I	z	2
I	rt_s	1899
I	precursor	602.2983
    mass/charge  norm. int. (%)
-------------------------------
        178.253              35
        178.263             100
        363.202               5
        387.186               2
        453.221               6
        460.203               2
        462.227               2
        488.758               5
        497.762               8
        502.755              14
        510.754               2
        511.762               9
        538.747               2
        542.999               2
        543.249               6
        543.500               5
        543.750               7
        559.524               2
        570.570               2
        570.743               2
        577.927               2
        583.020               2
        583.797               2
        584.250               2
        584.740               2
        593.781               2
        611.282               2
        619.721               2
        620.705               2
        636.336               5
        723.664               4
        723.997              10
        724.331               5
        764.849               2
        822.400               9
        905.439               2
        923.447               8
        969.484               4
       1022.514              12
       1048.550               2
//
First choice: YAKSSVGETVY [confident]
Modified residues: none; Molecular formula: C54H82N12O19; Precursor mass error: +0.1 ppm; Matched intensity: 27%; Bond coverage: 6 of 10; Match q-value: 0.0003; Measured neutral mass: 1202.582 Da
Interpreted peaks: b3 363.202; int VGET 387.186; b9-H2O 2+ 453.221; b9 2+ 462.227; b10-H2O 2+ 502.755; b10 2+ 511.762; p-NH3 2+ 593.781; b6 636.336; b8 822.400; b9-H2O 905.439; b9 923.447; y9 969.484; b10 1022.514

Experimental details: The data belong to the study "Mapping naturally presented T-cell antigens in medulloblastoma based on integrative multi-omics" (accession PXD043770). Species of origin: Homo sapiens. The samples were not digested with a protease. Acquired on Orbitrap Fusion Lumos with CID.